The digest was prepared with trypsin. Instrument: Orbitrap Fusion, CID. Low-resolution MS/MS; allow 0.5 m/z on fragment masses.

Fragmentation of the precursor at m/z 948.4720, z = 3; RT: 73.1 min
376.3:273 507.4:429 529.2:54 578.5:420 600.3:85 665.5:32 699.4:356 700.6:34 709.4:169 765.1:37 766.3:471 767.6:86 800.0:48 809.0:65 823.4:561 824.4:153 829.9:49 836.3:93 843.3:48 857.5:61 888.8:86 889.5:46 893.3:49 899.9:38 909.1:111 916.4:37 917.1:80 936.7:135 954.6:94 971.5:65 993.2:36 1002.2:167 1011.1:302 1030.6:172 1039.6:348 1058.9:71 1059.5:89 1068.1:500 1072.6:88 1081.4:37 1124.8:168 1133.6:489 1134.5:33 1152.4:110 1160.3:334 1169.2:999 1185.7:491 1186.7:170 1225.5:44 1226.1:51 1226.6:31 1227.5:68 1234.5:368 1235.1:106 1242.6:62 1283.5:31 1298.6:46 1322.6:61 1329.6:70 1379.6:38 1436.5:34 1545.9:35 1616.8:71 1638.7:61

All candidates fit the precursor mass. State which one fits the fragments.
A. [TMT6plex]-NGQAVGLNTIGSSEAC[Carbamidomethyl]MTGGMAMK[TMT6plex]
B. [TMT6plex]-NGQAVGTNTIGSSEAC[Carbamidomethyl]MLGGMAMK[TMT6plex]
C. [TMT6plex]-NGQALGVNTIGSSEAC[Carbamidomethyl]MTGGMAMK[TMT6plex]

Candidate B, [TMT6plex]-NGQAVGTNTIGSSEAC[Carbamidomethyl]MLGGMAMK[TMT6plex].

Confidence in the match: 99%
Fragment matches:
y1	376.3
y2	507.4
y3	578.5
y4	709.4
y5	766.3
y6	823.4
y7	936.7
y9	1227.5
y10	1298.6
y14^2+	829.9
b3	529.2
b4	600.3
b5	699.4
b7	857.5
b8	971.5
b9	1072.6
b10	1185.7
b11	1242.6
b12	1329.6
b12^2+	665.5
b14	1545.9
b15	1616.8
b15^2+	809.0
b16^2+	888.8
b18^2+	1011.1
b19^2+	1039.6
b20^2+	1068.1
b21^2+	1133.6
b22^2+	1169.2
b23^2+	1234.5
b15-H2O^2+	800.0
b18-H2O^2+	1002.2
b19-H2O^2+	1030.6
b21-H2O^2+	1124.8
b22-H2O^2+	1160.3
b17^2+ or b8-NH3	954.6
b20-H2O^2+ or b20-NH3^2+	1059.5
b5 isotope	700.6
y6 isotope	824.4
b10 isotope	1186.7